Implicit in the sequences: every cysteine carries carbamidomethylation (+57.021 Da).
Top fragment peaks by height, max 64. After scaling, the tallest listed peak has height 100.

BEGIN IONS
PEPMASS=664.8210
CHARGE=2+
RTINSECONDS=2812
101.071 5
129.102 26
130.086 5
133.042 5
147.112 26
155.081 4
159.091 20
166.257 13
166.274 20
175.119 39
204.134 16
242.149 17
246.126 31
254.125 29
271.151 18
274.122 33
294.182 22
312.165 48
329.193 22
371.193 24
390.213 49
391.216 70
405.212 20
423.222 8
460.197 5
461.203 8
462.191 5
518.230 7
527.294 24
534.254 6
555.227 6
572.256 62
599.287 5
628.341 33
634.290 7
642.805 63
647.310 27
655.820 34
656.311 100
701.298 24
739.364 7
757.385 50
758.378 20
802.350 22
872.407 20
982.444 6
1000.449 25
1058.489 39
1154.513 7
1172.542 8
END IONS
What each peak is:
mz,ion
175.119,y1
329.193,y3
527.294,y5
628.341,y6
757.385,y7
872.407,y8
1058.489,y9
271.151,b2
572.256,b4
701.298,b5
802.350,b6
1000.449,b8
1154.513,b10
312.165,y3-NH3
599.287,y10-NH3 2+
254.125,b2-NH3
555.227,b4-NH3
982.444,b8-H2O
655.820,prec-H2O 2+
656.311,prec-NH3 2+
155.081,int. PG
159.091,Imm-W
Assignment: NRWDETPTPGR, near certain, 99%
Molecular formula: C56H85N19O19
Calculated monoisotopic mass: 1327.6269 Da
Precursor error: +0.4 ppm
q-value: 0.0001
Residues whose order the peaks leave open: N1-R2, P7-T8, P9-G10

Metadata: Cleavage enzyme: trypsin. Tandem mass spectra were obtained on Q Exactive.